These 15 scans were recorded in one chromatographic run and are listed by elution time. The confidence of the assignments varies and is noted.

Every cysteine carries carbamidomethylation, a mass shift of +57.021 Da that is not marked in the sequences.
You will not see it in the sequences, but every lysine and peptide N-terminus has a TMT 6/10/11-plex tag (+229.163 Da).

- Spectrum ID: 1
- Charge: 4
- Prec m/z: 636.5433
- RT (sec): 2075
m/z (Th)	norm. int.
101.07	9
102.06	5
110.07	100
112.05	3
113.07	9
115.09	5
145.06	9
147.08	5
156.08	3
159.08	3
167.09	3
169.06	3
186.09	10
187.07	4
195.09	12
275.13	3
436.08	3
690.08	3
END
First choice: no confident match
Neutral mass: 2542.144 Da

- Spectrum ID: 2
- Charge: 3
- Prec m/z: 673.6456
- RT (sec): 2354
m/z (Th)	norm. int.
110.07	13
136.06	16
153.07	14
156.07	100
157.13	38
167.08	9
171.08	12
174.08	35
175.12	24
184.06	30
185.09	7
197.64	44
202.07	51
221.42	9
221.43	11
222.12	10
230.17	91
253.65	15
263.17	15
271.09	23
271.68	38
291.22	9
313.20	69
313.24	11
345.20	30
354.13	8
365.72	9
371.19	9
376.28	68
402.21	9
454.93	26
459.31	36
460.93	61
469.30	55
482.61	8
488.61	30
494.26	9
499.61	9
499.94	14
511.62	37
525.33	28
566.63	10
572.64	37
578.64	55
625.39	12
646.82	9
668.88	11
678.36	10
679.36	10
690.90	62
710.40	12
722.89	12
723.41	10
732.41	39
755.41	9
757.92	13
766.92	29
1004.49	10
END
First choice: no reliable match
Neutral mass: 2017.915 Da

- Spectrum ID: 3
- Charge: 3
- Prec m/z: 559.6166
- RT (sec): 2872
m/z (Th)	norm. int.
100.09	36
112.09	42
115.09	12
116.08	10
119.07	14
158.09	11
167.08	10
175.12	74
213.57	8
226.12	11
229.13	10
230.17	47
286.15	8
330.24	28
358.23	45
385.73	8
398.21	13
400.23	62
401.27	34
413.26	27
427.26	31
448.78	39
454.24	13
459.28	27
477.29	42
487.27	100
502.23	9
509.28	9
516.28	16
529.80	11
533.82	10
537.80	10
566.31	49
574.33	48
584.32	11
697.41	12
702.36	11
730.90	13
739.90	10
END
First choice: not identified
Neutral mass: 1675.828 Da

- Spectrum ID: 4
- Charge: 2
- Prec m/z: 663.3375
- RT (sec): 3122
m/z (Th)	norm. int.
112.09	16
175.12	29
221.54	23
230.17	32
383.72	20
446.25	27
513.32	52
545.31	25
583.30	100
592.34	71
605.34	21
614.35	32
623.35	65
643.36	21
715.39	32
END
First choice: SEVTS[Phospho]PIQR [moderate] or SEVT[Phospho]SPIQR [very weak]
These differ only in where the modification sits.
Neutral mass: 1324.660 Da
What each peak is, taking the likeliest candidate:
y4 513.32
b5-98 715.39
p-98^2 614.35
intact tag 230.17
y1 175.12
b2 446.25
b3 545.31
Imm-R-17 112.09

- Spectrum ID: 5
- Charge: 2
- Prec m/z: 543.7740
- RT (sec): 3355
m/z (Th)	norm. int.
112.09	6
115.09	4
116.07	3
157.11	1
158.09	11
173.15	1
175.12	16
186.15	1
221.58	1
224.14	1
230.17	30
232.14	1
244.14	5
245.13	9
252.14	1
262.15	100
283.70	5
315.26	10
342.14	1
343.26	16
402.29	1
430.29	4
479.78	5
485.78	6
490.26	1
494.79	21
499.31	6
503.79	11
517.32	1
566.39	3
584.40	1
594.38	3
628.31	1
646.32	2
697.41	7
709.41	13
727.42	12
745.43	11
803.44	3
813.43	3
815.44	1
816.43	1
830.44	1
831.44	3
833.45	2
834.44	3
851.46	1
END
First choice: ISS[Phospho]LDSR [strong]
Mods: phosphorylation on S3 | Mass error: +1.2 ppm | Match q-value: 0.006 | Protein's organism: Mus musculus | Neutral mass: 1085.533 Da
What each peak is:
y2 262.15
intact tag 230.17
p-98^2 494.79
y1 175.12
b1 343.26
b5-98 727.42
y1-17 158.09
a1 315.26
y2-17 245.13
Imm-R-17 112.09
b3-98 499.31
y2-18 244.14
b2 430.29
y6-98 646.32
y1-18 157.11
y4 490.26
a2 402.29

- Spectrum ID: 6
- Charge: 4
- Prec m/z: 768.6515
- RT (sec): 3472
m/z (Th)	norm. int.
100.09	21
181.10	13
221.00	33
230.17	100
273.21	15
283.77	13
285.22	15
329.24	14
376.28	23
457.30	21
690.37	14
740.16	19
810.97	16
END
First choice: no peptide assigned
Neutral mass: 3070.577 Da

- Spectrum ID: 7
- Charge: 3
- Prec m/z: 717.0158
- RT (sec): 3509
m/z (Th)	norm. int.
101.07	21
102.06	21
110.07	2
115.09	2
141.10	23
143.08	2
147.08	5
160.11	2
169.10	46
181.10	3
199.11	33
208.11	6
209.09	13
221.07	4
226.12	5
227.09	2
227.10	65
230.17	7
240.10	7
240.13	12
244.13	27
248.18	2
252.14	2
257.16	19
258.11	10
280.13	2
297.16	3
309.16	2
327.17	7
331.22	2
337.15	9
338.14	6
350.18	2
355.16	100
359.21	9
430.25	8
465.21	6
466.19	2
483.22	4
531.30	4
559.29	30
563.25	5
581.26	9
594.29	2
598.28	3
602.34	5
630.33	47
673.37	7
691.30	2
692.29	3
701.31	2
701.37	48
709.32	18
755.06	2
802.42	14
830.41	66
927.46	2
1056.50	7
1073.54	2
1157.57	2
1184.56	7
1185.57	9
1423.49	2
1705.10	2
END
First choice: no confident match
Neutral mass: 2148.026 Da

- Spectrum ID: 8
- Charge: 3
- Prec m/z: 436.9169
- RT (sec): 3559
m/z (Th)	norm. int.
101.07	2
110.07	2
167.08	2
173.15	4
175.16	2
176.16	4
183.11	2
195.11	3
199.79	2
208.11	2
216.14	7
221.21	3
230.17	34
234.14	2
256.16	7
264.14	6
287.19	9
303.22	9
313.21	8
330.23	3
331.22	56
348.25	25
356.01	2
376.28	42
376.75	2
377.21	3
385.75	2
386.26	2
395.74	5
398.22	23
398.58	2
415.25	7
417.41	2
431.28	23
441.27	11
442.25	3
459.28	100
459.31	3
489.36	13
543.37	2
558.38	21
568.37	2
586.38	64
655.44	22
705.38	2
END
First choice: TQPPS[Phospho]LK [strong]
Mods: phosphorylation on S5 | Mass error: +2.5 ppm | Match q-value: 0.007 | Protein's organism: Mus musculus | Neutral mass: 1307.729 Da
What each peak is:
b2 459.28
b1 331.22
y1 376.28
intact tag 230.17
a2 431.28
y4-98 655.44
y3-98 558.38
y2 489.36
b2-18 441.27
a1 303.22
y4^2 377.21
internal PP 195.11
b2-17 442.25
y5-98^2 376.75
Imm-Q 101.07

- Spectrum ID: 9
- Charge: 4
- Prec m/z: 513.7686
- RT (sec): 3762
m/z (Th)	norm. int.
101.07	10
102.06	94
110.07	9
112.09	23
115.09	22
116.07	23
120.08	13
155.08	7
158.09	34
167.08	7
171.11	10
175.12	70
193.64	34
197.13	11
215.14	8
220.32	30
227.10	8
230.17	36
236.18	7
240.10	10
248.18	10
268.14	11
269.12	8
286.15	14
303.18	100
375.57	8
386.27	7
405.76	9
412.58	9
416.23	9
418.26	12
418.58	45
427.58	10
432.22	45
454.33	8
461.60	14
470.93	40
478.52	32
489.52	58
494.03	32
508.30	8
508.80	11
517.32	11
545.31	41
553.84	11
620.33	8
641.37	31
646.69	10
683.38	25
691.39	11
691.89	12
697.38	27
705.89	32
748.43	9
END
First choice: RLS[Phospho]QRPTTEELEQR [very weak] or RLSQRPTT[Phospho]EELEQR [very weak] or RLSQRPT[Phospho]TEELEQR [very weak]
These differ only in where the modification sits.
Neutral mass: 2051.045 Da
What each peak is, taking the likeliest candidate:
y2 303.18
Imm-E 102.06
y1 175.12
y3 432.22
y4 545.31
intact tag 230.17
y1-17 158.09
b1^2 193.64
Imm-R-17 112.09
y2-17 286.15
Imm-Q 101.07
b1 386.27

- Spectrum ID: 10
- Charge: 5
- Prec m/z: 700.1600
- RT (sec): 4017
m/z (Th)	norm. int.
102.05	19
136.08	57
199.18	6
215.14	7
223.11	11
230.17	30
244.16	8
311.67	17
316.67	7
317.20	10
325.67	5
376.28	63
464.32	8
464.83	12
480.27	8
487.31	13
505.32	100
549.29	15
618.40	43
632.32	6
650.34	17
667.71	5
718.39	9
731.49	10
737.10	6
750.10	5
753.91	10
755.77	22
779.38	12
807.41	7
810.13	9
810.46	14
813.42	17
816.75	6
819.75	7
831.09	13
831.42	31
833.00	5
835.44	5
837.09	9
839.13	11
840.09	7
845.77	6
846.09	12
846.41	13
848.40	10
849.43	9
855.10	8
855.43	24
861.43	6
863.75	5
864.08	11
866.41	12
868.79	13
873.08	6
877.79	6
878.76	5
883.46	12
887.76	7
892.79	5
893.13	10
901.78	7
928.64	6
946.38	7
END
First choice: none found
Neutral mass: 3495.764 Da

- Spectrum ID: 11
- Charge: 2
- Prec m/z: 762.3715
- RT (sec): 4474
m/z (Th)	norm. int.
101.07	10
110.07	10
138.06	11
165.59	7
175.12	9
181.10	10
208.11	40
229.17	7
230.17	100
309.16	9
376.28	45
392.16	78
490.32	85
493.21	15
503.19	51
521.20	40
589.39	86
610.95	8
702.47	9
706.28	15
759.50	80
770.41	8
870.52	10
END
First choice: none found
Neutral mass: 1522.728 Da

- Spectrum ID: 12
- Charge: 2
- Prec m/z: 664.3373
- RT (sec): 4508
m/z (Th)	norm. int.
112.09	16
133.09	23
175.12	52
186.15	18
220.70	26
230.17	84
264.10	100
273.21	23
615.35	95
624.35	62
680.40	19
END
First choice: unidentified
Neutral mass: 1326.660 Da

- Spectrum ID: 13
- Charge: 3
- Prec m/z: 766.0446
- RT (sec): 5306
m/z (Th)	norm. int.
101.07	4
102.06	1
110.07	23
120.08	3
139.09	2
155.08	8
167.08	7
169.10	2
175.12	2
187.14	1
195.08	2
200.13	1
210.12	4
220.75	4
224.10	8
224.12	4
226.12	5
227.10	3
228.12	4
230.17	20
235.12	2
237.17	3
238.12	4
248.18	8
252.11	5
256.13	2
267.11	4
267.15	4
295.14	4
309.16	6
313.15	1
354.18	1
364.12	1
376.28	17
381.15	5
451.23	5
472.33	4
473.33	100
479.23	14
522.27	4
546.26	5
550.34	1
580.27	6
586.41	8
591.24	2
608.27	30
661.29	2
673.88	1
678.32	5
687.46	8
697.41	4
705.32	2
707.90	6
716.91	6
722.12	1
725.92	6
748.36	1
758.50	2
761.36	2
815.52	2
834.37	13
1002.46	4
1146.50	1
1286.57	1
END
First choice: unidentified
Neutral mass: 2295.112 Da

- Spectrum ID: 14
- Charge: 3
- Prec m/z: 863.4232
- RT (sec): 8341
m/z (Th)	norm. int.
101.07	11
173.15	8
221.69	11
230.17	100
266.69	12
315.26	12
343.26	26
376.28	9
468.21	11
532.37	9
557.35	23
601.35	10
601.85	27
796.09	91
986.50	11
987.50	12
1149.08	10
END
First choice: unknown
Neutral mass: 2587.248 Da

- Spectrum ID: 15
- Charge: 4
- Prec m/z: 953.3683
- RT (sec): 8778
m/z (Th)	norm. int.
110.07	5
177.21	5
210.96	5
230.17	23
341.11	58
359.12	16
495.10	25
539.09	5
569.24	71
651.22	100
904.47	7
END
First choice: unassigned
Neutral mass: 3809.444 Da

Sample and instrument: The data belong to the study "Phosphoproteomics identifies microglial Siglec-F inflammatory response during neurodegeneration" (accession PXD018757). Sample from Mus musculus. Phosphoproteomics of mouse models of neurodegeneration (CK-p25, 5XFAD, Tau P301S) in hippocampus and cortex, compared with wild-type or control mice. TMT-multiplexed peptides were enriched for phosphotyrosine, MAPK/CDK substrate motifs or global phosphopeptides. Recorded for this sample: method: TMT labelled, phosphopeptide enrichment, LC-MS/MS. Digestion protease: trypsin. Tandem mass spectra were obtained by HCD.